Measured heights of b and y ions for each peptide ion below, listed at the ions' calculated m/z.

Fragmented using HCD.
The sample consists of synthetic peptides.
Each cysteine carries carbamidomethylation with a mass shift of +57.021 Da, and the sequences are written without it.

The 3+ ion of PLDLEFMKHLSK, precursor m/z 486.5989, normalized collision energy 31
147.113 32 y1
211.144 31 b2
234.145 51 y2
242.648 11 y4(2+)
306.695 4 y5(2+)
326.171 53 b3
347.229 22 y3
372.215 6 y6(2+)
439.255 17 b4
445.749 27 y7(2+)
484.288 49 y4
510.271 22 y8(2+)
556.284 8 b9(2+)
566.813 41 y9(2+)
568.298 27 b5
612.383 34 y5
612.826 7 b10(2+)
624.326 100 y10(2+)
656.342 10 b11(2+)
680.868 83 y11(2+)
715.366 11 b6
743.423 25 y6
846.407 2 b7
890.492 29 y7
974.502 2 b8
1019.534 15 y8
1111.560 1 b9
1132.618 3 y9
1247.645 1 y10

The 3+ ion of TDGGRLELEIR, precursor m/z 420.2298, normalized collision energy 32
175.119 18 y1
217.082 7 b2
288.203 40 y2
417.246 5 y3
464.782 1 y7(2+)
493.293 5 y8(2+)
521.804 100 y9(2+)
530.330 8 y4
579.317 51 y10(2+)
600.310 1 b6
659.372 7 y5
729.353 1 b7
772.456 9 y6
842.437 3 b8

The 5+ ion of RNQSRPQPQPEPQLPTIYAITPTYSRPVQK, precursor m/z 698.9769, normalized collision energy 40
147.113 23 y1
200.109 5 b3(2+)
271.151 3 b2
275.171 5 y2
322.174 4 b8(3+)
434.231 28 b7(2+)
440.225 4 b11(3+)
471.293 10 y4
486.242 4 b4
538.298 30 y9(2+)
546.307 8 y14(3+)
546.786 54 b9(2+)
588.822 8 y10(2+)
595.313 5 b10(2+)
642.343 4 b5
645.364 4 y11(2+)
659.834 100 b11(2+)
708.361 13 b12(2+)
714.426 9 y6
762.414 5 y13(2+)
772.390 65 b13(2+)
828.932 16 b14(2+)
877.489 9 y7
978.537 8 y8
1075.589 48 y9
1176.637 18 y10
1289.721 6 y11
1523.822 6 y13

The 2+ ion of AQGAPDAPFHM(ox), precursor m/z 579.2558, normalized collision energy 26
166.053 1 y1
200.103 31 b2
257.124 33 b3
303.112 4 y2
328.162 32 b4
415.679 13 y7(2+)
425.214 1 b5
450.181 1 y3
451.197 1 y8(2+)
479.708 1 y9(2+)
540.241 1 b6
543.737 2 y10(2+)
547.233 15 y4
611.278 2 b7
618.270 11 y5
733.297 3 y6
830.350 100 y7
901.387 5 y8
958.409 49 y9
992.458 1 b10

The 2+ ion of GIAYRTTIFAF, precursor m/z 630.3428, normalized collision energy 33
166.086 100 y1
171.113 15 b2
237.123 60 y2
242.150 6 b3
382.208 2 b7(2+)
384.192 5 y3
405.213 1 b4
438.751 2 b8(2+)
497.276 1 y4
512.285 1 b9(2+)
561.314 6 b5
662.362 3 b6
763.410 20 b7
855.472 4 y7
876.494 57 b8
1018.536 7 y8
1023.562 52 b9
1089.573 18 y9
1094.599 27 b10

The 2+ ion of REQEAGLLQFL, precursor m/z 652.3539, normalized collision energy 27
132.102 7 y1
279.170 48 y2
286.151 1 b2
336.159 1 b6(2+)
392.701 14 b7(2+)
407.229 8 y3
414.210 1 b3
449.243 23 b8(2+)
513.272 8 b9(2+)
520.313 3 y4
543.252 4 b4
586.807 19 b10(2+)
614.289 7 b5
671.311 15 b6
784.395 70 b7
897.479 53 b8
1025.537 100 b9
1172.606 5 b10

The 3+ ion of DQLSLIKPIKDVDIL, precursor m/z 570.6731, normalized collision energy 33
132.102 94 y1
244.093 100 b2
245.186 12 y2
357.177 12 b3
360.213 2 y3
444.209 6 b4
456.774 3 y8(2+)
520.821 4 y9(2+)
557.293 3 b5
568.856 1 b10(2+)
577.363 1 y10(2+)
626.369 3 b11(2+)
633.905 2 y11(2+)
670.377 3 b6
675.903 2 b12(2+)
677.421 11 y12(2+)
702.403 2 y6
733.417 12 b13(2+)
733.963 15 y13(2+)
798.472 1 b7
912.540 10 y8
1040.635 3 y9
1136.704 1 b10

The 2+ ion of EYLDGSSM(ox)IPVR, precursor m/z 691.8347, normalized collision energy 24
175.119 8 y1
274.187 2 y2
293.113 59 b2
359.699 1 y6(2+)
371.240 100 y3
403.215 1 y7(2+)
406.197 11 b3
431.726 2 y8(2+)
484.324 14 y4
489.240 6 y9(2+)
521.224 8 b4
545.782 32 y10(2+)
578.246 2 b5
627.313 5 y11(2+)
631.360 11 y5
665.278 4 b6
718.392 31 y6
752.310 1 b7
805.424 17 y7
862.445 52 y8
899.345 3 b8
977.472 73 y9
1012.429 8 b9
1090.556 31 y10
1208.550 1 b11
1253.620 1 y11

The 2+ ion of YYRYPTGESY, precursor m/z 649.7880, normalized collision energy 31
182.081 97 y1
269.113 100 y2
327.134 4 b2
372.179 3 b5(2+)
398.156 1 y3
422.703 2 b6(2+)
451.214 3 b7(2+)
455.177 1 y4
483.235 29 b3
515.735 8 b8(2+)
556.225 1 y5
559.251 5 b9(2+)
646.298 15 b4
653.278 6 y6
743.351 2 b5
844.399 15 b6
901.420 17 b7
972.442 15 y8
1030.463 52 b8
1117.495 15 b9
1135.505 6 y9

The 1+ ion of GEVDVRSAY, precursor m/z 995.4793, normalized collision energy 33
182.081 1 y1
187.071 4 b2
286.140 2 b3
340.150 1 y3
401.167 10 b4
496.251 5 y4
500.235 4 b5
595.320 100 y5
656.336 8 b6
710.347 2 y6
743.368 2 b7
809.415 10 y7
814.405 3 b8
938.458 1 y8

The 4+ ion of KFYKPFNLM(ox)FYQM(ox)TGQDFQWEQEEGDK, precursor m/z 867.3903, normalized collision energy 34
147.113 51 y1
319.161 49 y3
439.234 21 b3
448.204 42 y4
567.329 35 b4
577.246 26 y5
705.305 43 y6
748.376 19 b11(2+)
812.405 29 b12(2+)
834.348 50 y7
1020.427 100 y8
1148.485 18 y9